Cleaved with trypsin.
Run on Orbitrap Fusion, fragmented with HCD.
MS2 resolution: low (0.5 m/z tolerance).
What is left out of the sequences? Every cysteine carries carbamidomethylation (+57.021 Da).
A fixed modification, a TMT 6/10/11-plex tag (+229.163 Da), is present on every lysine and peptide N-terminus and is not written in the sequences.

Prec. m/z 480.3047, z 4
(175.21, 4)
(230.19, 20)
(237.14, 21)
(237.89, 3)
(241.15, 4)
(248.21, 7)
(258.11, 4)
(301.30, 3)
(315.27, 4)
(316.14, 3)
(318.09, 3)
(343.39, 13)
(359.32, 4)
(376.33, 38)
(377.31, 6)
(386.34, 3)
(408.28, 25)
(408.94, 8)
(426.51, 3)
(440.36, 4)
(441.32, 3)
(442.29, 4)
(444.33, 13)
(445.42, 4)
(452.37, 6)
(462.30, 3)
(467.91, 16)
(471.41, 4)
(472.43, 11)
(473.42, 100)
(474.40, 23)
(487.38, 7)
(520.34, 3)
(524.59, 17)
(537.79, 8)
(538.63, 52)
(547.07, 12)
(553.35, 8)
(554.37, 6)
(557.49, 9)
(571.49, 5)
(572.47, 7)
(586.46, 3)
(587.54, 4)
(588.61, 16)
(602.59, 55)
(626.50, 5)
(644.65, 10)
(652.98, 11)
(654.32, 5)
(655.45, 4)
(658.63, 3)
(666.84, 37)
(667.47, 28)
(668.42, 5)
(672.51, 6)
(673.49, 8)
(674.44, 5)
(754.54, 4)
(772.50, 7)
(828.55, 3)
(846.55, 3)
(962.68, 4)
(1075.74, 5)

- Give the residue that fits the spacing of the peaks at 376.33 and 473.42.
  A residue mass of 97.05, that of proline (P), matches the observed gap of 97.09.

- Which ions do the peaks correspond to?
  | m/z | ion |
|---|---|
| 237.14 | y2++ |
| 376.33 | y1 |
| 377.31 | y1 isotope |
| 408.28 | b3++ |
| 473.42 | y2 |
| 474.40 | y2 isotope |
| 538.63 | b5++ |
| 586.46 | y3 |
| 587.54 | b1 |
| 602.59 | b6++ |
| 666.84 | b7++ or y9++ |
| 962.68 | b4 |
| 1075.74 | b5 |

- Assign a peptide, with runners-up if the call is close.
  KVEFIQELPK
Conf.: 98%

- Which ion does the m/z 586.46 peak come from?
  The ion at m/z 586.46 is y3, corresponding to the last 3 residues (LPK), charge 1+.